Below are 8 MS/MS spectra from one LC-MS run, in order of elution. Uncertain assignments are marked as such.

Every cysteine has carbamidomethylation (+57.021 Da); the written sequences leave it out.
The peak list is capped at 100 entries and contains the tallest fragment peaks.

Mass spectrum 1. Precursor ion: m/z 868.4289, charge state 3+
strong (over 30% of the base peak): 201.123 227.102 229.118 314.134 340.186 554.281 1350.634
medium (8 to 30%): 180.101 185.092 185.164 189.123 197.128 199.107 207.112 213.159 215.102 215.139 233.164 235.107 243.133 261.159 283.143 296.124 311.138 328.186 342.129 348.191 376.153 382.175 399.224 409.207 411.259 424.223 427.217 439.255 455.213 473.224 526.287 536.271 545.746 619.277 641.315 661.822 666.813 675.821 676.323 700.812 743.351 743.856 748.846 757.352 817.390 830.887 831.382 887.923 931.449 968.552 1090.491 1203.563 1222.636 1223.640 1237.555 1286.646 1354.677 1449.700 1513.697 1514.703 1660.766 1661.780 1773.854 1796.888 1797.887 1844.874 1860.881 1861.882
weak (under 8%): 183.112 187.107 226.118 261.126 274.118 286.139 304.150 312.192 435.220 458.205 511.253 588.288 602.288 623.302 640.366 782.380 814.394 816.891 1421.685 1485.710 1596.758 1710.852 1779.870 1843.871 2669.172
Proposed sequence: LM[+15.9949]DLQDRDSLFYFLSPELVDLG at M+1
Reliability: almost certain
Peak identities: 189.123 [y2], 304.150 [y3], 261.126 [b2], 376.153 [b3], 1090.491 [b9], 545.746 [b9(2+)], 1203.563 [b10], 602.288 [b10(2+)], 1350.634 [b11], 675.821 [b11(2+)], 1513.697 [b12], 757.352 [b12(2+)], 1660.766 [b13], 830.887 [b13(2+)], 1773.854 [b14], 1860.881 [b15], 286.139 [y3-H2O], 197.128 [b2-CH4SO], 666.813 [b11-H2O(2+)], 1449.700 [b12-CH4SO], 748.846 [b12-NH3(2+)], 1596.758 [b13-CH4SO], 1796.888 [b15-CH4SO], 1843.871 [b15-NH3], 1485.710 [a12], 676.323 [b11(2+) 13C], 831.382 [b13(2+) 13C], 1514.703 [b12 13C], 1661.780 [b13 13C], 1797.887 [b15-CH4SO 13C], 1844.874 [b15-NH3 13C], 1861.882 [b15 13C]

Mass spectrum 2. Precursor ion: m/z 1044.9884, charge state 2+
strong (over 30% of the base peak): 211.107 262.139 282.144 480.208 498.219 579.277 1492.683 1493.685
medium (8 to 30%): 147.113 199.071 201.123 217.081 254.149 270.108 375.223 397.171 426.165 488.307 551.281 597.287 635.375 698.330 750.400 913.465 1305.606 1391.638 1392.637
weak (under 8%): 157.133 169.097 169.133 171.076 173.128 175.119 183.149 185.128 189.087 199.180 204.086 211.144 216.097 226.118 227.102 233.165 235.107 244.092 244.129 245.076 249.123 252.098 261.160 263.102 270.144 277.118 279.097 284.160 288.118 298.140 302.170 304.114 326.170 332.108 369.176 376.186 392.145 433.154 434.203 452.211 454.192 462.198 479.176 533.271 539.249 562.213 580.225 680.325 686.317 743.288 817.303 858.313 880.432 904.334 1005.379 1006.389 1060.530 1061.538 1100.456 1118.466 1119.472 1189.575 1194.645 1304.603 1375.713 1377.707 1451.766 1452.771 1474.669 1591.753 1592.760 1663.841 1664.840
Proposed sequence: LN[-17.0265]ADTVTSDEFYDFLIDK
Reliability: more likely than not
Peak identities: 147.113 [y1], 262.139 [y2], 375.223 [y3], 488.307 [y4], 635.375 [y5], 750.400 [y6], 913.465 [y7], 1060.530 [y8], 1189.575 [y9], 1304.603 [y10], 1391.638 [y11], 1492.683 [y12], 1591.753 [y13], 211.107 [b2], 282.144 [b3], 397.171 [b4], 498.219 [b5], 597.287 [b6], 698.330 [b7], 244.129 [y2-H2O], 1474.669 [y12-H2O], 480.208 [b5-H2O], 579.277 [b6-H2O], 680.325 [b7-H2O], 254.149 [a3], 369.176 [a4], 171.076 [internal TS-H2O], 173.128 [internal TV-CO], 189.087 [internal TS], 199.071 [internal DT-H2O], 201.123 [internal TV], 217.081 [internal DT], 233.165 [internal FL-CO], 235.107 [internal DF-CO], 245.076 [internal DE], 249.123 [internal EF-CO], 261.160 [internal FL], 263.102 [internal DF], 270.108 [internal ADT-H2O], 277.118 [internal EF], 279.097 [internal YD], 284.160 [internal TVT-H2O], 288.118 [internal ADT], 302.170 [internal TVT], 304.114 [internal TSD], 332.108 [internal SDE], 376.186 [internal DFL], 392.145 [internal DEF], 426.165 [internal FYD], 433.154 [internal TSDE], 479.176 [internal SDEF], 539.249 [internal YDFL], 1305.606 [y10 13C], 1392.637 [y11 13C], 1493.685 [y12 13C], 1592.760 [y13 13C]

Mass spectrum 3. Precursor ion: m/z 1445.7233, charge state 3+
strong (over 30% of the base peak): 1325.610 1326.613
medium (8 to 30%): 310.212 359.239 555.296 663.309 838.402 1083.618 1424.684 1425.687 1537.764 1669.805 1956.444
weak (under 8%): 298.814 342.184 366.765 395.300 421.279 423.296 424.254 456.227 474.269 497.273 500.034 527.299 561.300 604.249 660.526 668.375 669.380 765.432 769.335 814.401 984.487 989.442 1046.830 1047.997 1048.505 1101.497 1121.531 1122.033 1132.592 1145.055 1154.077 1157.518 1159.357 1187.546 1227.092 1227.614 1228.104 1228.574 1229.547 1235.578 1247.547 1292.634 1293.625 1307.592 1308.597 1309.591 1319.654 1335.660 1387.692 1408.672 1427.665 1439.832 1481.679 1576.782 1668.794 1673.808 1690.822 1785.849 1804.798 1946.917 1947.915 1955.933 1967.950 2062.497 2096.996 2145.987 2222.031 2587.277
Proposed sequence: VLPIPLMNVIN[+0.9840]GGVHADSGLDFQEFMIVPAGFDNYSDALR at M+2
Reliability: about even
Close rivals: VLPIPLMN[+0.9840]VINGGVHADSGLDFQEFMIVPAGFDNYSDALR at M+2, less likely; VLPIPLMNVINGGVHADSGLDFQEFMIVPAGFDNYSDALR at M+3, less likely
Peak identities (first sequence): 359.239 [y3], 474.269 [y4], 561.300 [y5], 838.402 [y7], 1157.518 [y10], 1228.574 [y11], 1325.610 [y12], 663.309 [y12(2+)], 1424.684 [y13], 1537.764 [y14], 1668.794 [y15], 1955.933 [y36(2+)], 310.212 [b3], 423.296 [b4], 1307.592 [y12-H2O], 1308.597 [y12-NH3], 1946.917 [y36-H2O(2+)], 395.300 [a4], 342.184 [internal PLM], 421.279 [internal LPIP], 456.227 [internal PLMN], 555.296 [internal PLMNV], 668.375 [internal PLMNVI], 669.380 [internal PLMNVI 13C], 1309.591 [y12-NH3 13C], 1326.613 [y12 13C], 1425.687 [y13 13C], 1669.805 [y15 13C], 1956.444 [y36(2+) 13C]

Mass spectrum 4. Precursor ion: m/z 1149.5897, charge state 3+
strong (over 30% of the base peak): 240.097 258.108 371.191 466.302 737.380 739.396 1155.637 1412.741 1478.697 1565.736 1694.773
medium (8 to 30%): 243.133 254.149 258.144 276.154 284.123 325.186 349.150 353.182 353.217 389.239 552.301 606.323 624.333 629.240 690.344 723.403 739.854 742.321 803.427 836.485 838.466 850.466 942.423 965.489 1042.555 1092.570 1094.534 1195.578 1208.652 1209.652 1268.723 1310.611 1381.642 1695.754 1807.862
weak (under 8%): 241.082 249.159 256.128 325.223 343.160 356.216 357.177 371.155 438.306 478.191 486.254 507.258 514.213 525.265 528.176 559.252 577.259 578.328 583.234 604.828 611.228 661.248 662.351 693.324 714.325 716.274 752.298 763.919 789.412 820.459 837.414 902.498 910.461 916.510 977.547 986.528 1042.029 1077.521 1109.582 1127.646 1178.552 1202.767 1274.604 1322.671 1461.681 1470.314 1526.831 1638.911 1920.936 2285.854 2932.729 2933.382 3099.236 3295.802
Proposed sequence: EQLPGVVLSADVFGIILESPADTEDIGQYLEK at M+1
Reliability: almost certain
Peak identities: 276.154 [y2], 389.239 [y3], 552.301 [y4], 737.380 [y6], 850.466 [y7], 965.489 [y8], 1094.534 [y9], 1195.578 [y10], 1310.611 [y11], 1381.642 [y12], 1478.697 [y13], 739.854 [y13(2+)], 1565.736 [y14], 1694.773 [y15], 1807.862 [y16], 1920.936 [y17], 258.108 [b2], 371.191 [b3], 525.265 [b5], 624.333 [b6], 723.403 [b7], 836.485 [b8], 1109.582 [b11], 1208.652 [b12], 1412.741 [b14], 1638.911 [b16], 258.144 [y2-H2O], 662.351 [y5-H2O], 1178.552 [y10-NH3], 1461.681 [y13-NH3], 240.097 [b2-H2O], 241.082 [b2-NH3], 353.182 [b3-H2O], 507.258 [b5-H2O], 606.323 [b6-H2O], 243.133 [internal LE], 254.149 [internal PGV], 256.128 [internal SPA], 284.123 [internal PAD], 349.150 [internal GQY], 353.217 [internal PGVV], 356.216 [internal ILE], 371.155 [internal SPAD], 466.302 [internal PGVVL], 514.213 [internal PADTE], 629.240 [internal PADTED], 1209.652 [b12 13C]

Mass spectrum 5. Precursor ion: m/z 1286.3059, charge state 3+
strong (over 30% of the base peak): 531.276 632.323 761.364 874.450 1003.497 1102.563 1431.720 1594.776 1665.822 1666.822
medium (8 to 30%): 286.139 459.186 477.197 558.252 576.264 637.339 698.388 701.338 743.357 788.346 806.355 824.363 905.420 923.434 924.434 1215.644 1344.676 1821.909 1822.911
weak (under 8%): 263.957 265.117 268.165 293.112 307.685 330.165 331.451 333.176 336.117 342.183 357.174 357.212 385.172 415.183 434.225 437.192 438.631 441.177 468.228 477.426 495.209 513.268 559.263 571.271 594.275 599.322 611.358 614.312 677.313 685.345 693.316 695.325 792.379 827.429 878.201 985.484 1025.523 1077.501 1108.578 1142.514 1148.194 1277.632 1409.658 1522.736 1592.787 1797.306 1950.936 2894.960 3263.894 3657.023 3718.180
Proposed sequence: EYTTVTEVSGPLMIVEGVEGVAYSEIVEIETPTGEK at M+1
Reliability: almost certain
Peak identities: 333.176 [y3], 434.225 [y4], 531.276 [y5], 632.323 [y6], 761.364 [y7], 874.450 [y8], 1003.497 [y9], 1102.563 [y10], 1215.644 [y11], 1344.676 [y12], 1431.720 [y13], 1594.776 [y14], 1665.822 [y15], 1821.909 [y17], 1950.936 [y18], 1025.523 [y19(2+)], 293.112 [b2], 495.209 [b4], 594.275 [b5], 695.325 [b6], 824.363 [b7], 923.434 [b8], 1277.632 [b12], 513.268 [y5-H2O], 614.312 [y6-H2O], 743.357 [y7-H2O], 985.484 [y9-H2O], 599.322 [y11-H2O(2+)], 477.197 [b4-H2O], 576.264 [b5-H2O], 677.313 [b6-H2O], 806.355 [b7-H2O], 905.420 [b8-H2O], 265.117 [a2], 268.165 [internal GPL], 286.139 [internal VEG], 330.165 [internal VTE], 342.183 [internal PLM], 357.174 [internal EGVA], 385.172 [internal PTGE], 415.183 [internal EGVE], 924.434 [b8 13C], 1666.822 [y15 13C], 1822.911 [y17 13C]

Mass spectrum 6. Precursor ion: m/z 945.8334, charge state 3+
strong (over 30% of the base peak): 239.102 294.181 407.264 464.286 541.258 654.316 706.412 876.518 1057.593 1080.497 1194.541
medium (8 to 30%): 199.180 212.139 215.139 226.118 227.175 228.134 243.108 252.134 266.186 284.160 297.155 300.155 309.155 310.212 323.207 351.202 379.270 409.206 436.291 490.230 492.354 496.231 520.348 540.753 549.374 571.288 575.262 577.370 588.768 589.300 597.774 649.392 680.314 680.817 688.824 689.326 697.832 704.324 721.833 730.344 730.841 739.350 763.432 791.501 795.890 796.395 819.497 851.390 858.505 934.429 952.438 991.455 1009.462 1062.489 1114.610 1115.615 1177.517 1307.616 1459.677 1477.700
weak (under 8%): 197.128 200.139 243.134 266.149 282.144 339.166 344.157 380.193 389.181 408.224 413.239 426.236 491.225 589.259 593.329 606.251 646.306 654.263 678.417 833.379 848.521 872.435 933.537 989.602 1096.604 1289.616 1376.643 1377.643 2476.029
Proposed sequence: YPQTVDFTGANLSTLLGPPVLLEGLGY
Reliability: almost certain
Peak identities: 239.102 [y2], 409.206 [y4], 1057.593 [y10], 1114.610 [y11], 389.181 [b3], 490.230 [b4], 589.300 [b5], 704.324 [b6], 851.390 [b7], 952.438 [b8], 1009.462 [b9], 1080.497 [b10], 1194.541 [b11], 1307.616 [b12], 1096.604 [y11-H2O], 571.288 [b5-H2O], 833.379 [b7-H2O], 934.429 [b8-H2O], 991.455 [b9-H2O], 1062.489 [b10-H2O], 1177.517 [b11-NH3], 1289.616 [b12-H2O], 1376.643 [b13-H2O], 1377.643 [b13-NH3], 1477.700 [b14-H2O], 228.134 [internal GLG], 243.108 [internal GAN], 252.134 [internal GPP], 282.144 [internal LEG-H2O], 294.181 [internal PPV], 300.155 [internal LEG], 310.212 [internal PVL], 344.157 [internal TGAN], 351.202 [internal GPPV], 407.264 [internal PPVL], 413.239 [internal LLEG], 426.236 [internal PQTV], 520.348 [internal PPVLL], 541.258 [internal PQTVD], 649.392 [internal PPVLLE], 1115.615 [y11 13C]

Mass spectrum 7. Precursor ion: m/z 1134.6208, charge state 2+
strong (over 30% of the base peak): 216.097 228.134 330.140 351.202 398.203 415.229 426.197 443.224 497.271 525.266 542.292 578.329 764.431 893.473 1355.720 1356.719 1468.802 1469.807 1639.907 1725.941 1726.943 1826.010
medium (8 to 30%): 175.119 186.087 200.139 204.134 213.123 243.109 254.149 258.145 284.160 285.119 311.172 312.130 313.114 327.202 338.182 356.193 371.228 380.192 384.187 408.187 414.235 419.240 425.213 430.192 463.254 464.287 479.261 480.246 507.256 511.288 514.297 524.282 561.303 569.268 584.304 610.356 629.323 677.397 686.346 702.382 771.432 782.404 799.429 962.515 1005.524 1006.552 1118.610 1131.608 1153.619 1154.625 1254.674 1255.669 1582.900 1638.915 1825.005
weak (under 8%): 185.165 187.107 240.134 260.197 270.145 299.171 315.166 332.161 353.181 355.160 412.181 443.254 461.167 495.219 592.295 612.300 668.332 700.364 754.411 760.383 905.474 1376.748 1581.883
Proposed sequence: SGANLVSGIITTFIESVNIFGK at M+1
Reliability: almost certain
Peak identities: 204.134 [y2], 351.202 [y3], 464.287 [y4], 578.329 [y5], 677.397 [y6], 764.431 [y7], 893.473 [y8], 1006.552 [y9], 1153.619 [y10], 1254.674 [y11], 1355.720 [y12], 1468.802 [y13], 1581.883 [y14], 1638.915 [y15], 1725.941 [y16], 1825.005 [y17], 216.097 [b3], 330.140 [b4], 443.224 [b5], 542.292 [b6], 629.323 [b7], 686.346 [b8], 799.429 [b9], 187.107 [y2-NH3], 561.303 [y5-NH3], 312.130 [b4-H2O], 313.114 [b4-NH3], 425.213 [b5-H2O], 426.197 [b5-NH3], 524.282 [b6-H2O], 525.266 [b6-NH3], 612.300 [b7-NH3], 668.332 [b8-H2O], 782.404 [b9-NH3], 415.229 [a5], 514.297 [a6], 771.432 [a9], 186.087 [internal AN], 200.139 [internal NL-CO], 228.134 [internal NL], 240.134 [internal SGI-H2O], 243.109 [internal GAN], 258.145 [internal SGI], 299.171 [internal ANL], 327.202 [internal NLV], 356.193 [internal GANL], 371.228 [internal SGII], 414.235 [internal NLVS], 430.192 [internal ESVN], 463.254 [internal ITTF], 1154.625 [y10 13C], 1255.669 [y11 13C], 1356.719 [y12 13C], 1469.807 [y13 13C], 1582.900 [y14 13C], 1639.907 [y15 13C], 1726.943 [y16 13C], 1826.010 [y17 13C]

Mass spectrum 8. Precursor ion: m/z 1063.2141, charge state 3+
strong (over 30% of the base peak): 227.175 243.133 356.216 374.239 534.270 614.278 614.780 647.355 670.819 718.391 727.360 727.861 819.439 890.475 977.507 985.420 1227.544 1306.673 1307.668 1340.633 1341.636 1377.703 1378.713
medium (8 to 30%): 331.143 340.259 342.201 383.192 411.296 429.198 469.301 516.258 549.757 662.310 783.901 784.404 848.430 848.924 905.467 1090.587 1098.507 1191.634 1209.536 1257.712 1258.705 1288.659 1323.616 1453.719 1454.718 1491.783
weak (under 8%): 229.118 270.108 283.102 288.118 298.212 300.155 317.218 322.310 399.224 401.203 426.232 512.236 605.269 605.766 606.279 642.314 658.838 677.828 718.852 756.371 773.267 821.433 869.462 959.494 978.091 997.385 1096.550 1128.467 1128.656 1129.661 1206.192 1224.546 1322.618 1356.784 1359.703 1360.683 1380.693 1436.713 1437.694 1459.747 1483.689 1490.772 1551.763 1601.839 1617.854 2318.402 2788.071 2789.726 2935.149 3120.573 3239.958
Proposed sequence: IVEGNGQDGDIELLLELADTISATALCGLGK at M+2
Reliability: almost certain
Peak identities: 317.218 [y3], 374.239 [y4], 534.270 [y5], 647.355 [y6], 718.391 [y7], 819.439 [y8], 890.475 [y9], 977.507 [y10], 1090.587 [y11], 1191.634 [y12], 1306.673 [y13], 1377.703 [y14], 342.201 [b3], 399.224 [b4], 985.420 [b10], 1098.507 [b11], 1227.544 [b12], 1340.633 [b13], 1453.719 [b14], 959.494 [y10-H2O], 1288.659 [y13-H2O], 1359.703 [y14-H2O], 1360.683 [y14-NH3], 1209.536 [b12-H2O], 1322.618 [b13-H2O], 1323.616 [b13-NH3], 227.175 [internal LL], 229.118 [internal VE], 243.133 [internal IE], 270.108 [internal ADT-H2O], 288.118 [internal ADT], 300.155 [internal LAD], 331.143 [internal LCG], 340.259 [internal LLL], 356.216 [internal IEL], 401.203 [internal LADT], 429.198 [internal ELAD], 469.301 [internal IELL], 1307.668 [y13 13C], 1341.636 [b13 13C], 1378.713 [y14 13C], 1454.718 [b14 13C]

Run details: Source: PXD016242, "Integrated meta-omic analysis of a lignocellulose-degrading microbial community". The proteins were cleaved with trypsin. MS2 spectra: HCD, acquired on Q Exactive.